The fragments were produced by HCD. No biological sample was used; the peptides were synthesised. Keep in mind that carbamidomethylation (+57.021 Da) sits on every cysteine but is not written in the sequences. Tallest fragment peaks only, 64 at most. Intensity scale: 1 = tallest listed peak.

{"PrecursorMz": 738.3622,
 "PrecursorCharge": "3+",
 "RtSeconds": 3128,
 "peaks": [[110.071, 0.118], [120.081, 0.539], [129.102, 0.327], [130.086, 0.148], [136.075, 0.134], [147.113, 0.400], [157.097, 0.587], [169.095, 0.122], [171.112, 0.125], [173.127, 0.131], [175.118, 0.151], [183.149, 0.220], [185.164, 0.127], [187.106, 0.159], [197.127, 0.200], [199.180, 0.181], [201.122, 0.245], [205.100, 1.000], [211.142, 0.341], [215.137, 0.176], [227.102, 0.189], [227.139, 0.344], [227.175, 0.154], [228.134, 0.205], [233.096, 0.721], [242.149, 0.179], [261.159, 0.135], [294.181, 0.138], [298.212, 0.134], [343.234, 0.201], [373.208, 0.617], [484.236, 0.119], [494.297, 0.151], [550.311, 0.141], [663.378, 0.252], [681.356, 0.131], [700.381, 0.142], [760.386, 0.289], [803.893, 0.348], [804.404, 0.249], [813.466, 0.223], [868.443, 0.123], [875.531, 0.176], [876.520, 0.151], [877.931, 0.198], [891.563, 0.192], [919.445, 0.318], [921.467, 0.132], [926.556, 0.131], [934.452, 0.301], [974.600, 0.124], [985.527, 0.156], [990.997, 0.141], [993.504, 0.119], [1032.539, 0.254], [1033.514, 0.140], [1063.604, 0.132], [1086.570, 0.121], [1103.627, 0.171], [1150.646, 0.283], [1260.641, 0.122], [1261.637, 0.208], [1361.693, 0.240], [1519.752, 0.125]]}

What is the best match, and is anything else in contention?
TMLNFSSATDLLCQHSLFK
Estimated probability: 99%

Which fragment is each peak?
110.071 → H immonium
120.081 → F immonium
129.102 → y_1-H2O
130.086 → y_1-NH3
147.113 → y_1
205.100 → a_2
233.096 → b_2
294.181 → y_2
494.297 → y_4
681.356 → y_11^2
760.386 → y_13^2
803.893 → y_14^2
919.445 → y_7
934.452 → y_16^2
990.997 → y_17^2
1032.539 → y_8
1260.641 → y_10
1361.693 → y_11
1519.752 → y_13

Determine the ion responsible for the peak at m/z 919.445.
The ion y_7 accounts for m/z 919.445: the last 7 residues (CQHSLFK), charge 1+.

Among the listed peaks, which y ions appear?
y1, y2, y4, y7, y8, y10, y11, y13, y14, y16 and y17.